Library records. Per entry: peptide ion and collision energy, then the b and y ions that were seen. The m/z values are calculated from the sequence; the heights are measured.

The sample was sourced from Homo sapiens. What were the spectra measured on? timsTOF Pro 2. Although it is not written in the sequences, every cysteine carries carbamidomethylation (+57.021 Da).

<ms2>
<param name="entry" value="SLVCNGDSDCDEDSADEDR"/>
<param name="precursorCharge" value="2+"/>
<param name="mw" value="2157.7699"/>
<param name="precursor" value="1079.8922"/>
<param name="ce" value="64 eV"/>
<productMz>290.146 419.188 534.215 605.253 692.285 807.312 833.346 936.354 1051.381 1211.412 1326.439 1413.471 1528.498 1554.532 1585.519 1625.569 1699.562 1859.593 1869.639 1958.661</productMz>
<height>662 280 477 426 458 127 414 999 401 395 344 395 344 395 325 299 439 337 274 305</height>
<label>"y2" "y3" "y4" "y5" "y6" "y7" "b8" "y8" "y9" "y10" "y11" "y12" "y13" "b14" "y14" "b15" "y15" "y16" "b17" "y17"</label>
</ms2>

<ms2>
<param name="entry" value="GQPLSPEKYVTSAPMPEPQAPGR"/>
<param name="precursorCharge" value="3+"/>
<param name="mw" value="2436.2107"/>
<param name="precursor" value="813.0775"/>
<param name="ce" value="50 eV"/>
<productMz>1079.530 1237.599 1287.658 1338.647 1358.695</productMz>
<height>666 296 789 999 691</height>
<label>"y10" "y12" "b12" "y13" "b13"</label>
</ms2>

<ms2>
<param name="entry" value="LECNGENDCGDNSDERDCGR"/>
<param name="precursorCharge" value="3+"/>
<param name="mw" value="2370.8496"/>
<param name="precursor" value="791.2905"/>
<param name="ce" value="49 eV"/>
<productMz>243.134 392.171 403.165 507.198 554.725 640.750 663.299 703.272 720.765 778.278 792.342 835.300 899.821 928.332 985.353 990.850 994.401 1065.369 1108.444 1129.890</productMz>
<height>342 381 414 329 999 519 348 414 460 585 296 473 283 539 572 434 204 526 447 368</height>
<label>"b2" "y3" "b3" "y4" "y9++" "y11++" "y5" "b6" "y12++" "y13++" "y6" "y14++" "y15++" "y16++" "y17++" "b17++" "y8" "y18++" "y9" "y19++"</label>
</ms2>